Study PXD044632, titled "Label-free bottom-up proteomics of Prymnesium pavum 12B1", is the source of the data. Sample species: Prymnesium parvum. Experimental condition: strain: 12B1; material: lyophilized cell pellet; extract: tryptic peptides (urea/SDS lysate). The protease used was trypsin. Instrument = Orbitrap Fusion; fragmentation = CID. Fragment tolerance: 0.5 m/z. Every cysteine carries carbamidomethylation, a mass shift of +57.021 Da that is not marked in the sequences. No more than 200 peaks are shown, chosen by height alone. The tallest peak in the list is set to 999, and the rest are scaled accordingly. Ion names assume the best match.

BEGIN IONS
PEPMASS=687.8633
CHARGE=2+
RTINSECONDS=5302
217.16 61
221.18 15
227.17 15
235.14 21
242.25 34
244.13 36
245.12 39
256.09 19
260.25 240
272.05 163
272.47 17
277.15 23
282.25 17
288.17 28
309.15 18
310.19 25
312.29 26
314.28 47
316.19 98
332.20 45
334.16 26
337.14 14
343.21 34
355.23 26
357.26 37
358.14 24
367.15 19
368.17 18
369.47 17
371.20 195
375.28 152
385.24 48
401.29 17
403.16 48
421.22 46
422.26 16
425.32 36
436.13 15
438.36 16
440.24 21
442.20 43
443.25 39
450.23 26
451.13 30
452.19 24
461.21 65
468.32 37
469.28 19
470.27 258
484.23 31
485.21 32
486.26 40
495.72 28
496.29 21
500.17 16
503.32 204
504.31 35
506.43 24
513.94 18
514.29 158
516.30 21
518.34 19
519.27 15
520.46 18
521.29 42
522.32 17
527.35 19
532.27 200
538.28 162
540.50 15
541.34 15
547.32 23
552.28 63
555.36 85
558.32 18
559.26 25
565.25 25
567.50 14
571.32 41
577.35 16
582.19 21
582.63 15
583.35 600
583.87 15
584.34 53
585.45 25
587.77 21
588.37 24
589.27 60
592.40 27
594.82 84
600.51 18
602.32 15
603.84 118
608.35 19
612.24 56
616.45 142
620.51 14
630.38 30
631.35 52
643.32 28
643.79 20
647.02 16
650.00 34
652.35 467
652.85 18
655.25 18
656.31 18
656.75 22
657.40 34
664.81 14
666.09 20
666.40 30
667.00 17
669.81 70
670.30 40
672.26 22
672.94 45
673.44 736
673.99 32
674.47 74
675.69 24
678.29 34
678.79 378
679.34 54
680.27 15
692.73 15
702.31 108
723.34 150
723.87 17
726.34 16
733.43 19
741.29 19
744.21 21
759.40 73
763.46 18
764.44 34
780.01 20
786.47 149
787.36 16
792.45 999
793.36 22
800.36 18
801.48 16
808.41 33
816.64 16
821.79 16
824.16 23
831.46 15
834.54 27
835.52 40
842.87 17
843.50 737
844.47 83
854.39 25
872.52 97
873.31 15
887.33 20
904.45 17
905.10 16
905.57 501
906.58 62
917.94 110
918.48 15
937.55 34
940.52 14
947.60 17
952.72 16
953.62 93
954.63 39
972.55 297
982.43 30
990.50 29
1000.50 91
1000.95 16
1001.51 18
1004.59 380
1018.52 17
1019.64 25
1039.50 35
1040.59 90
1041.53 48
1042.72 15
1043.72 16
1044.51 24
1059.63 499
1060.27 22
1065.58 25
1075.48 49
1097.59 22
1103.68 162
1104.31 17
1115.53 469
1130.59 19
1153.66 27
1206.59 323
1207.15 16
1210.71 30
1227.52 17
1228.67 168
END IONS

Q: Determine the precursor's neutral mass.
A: (m/z − 1.00728) × 2 = 1373.712 Da.

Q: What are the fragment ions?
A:
- y8, 843.50
- y6, 673.44
- y10, 1059.63
- b11, 1115.53
- y12(2+), 652.35
- precursor-H2O(2+), 678.79
- y11, 1206.59
- y9, 972.55
- y2, 260.25
- y4, 503.32
- b5, 532.27
- b12, 1228.67
- b5-H2O, 514.29
- y3, 375.28
- y7, 786.47
- y5, 616.45
- y11(2+), 603.84
- b7, 702.31
- b3, 316.19
- b9, 872.52
- b10, 1000.50
- y11-H2O(2+), 594.82
- y8+i, 844.47
- b8, 759.40
- b6, 589.27
- b4, 403.16
- b4-H2O, 385.24
- b6-H2O, 571.32
- y4-NH3, 486.26
- y3-H2O, 357.26
- y2-H2O, 242.25
- b12-H2O, 1210.71
- a3, 288.17
- b11-H2O, 1097.59
- y7+i, 787.36

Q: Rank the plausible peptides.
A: {"APFSEGLGLQDIK": 0.99}